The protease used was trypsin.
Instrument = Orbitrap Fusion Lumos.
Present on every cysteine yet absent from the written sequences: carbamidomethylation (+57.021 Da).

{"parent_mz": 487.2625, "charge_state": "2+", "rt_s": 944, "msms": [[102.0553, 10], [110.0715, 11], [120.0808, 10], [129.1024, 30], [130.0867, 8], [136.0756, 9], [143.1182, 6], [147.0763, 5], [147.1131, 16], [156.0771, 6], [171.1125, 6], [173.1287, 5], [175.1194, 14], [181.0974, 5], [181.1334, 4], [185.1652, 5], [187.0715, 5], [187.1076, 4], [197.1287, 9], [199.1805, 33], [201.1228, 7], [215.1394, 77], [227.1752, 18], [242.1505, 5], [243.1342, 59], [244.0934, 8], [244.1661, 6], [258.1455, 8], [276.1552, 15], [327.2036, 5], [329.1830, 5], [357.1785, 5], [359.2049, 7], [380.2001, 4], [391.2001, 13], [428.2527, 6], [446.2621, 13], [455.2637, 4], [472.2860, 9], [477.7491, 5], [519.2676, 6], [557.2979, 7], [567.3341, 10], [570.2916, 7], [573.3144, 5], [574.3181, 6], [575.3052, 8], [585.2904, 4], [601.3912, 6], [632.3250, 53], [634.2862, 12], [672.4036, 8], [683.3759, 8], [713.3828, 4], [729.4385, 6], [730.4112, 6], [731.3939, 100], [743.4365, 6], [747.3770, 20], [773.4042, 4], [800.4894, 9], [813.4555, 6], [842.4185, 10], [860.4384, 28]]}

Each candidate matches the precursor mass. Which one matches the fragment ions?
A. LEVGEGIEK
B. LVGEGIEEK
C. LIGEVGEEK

Answer: A
b and y ions matched: 9 for A, 4 for B and 4 for C.

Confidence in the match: 99%
Explained peaks: 731.39: y(7), 215.14: a(2), 243.13: b(2), 632.33: y(6), 129.10: y(1)-H2O, 860.44: y(8), 147.11: y(1), 276.16: y(2), 446.26: y(4), 102.06: imm(E), 244.09: int. GEG, 258.15: y(2)-H2O, 130.09: y(1)-NH3, 575.31: y(5), 557.30: y(5)-H2O, 143.12: int. GI-CO, 171.11: int. GI, 428.25: y(4)-H2O, 187.07: int. GE, 357.18: int. GEGI, 713.38: y(7)-H2O, 585.29: b(6)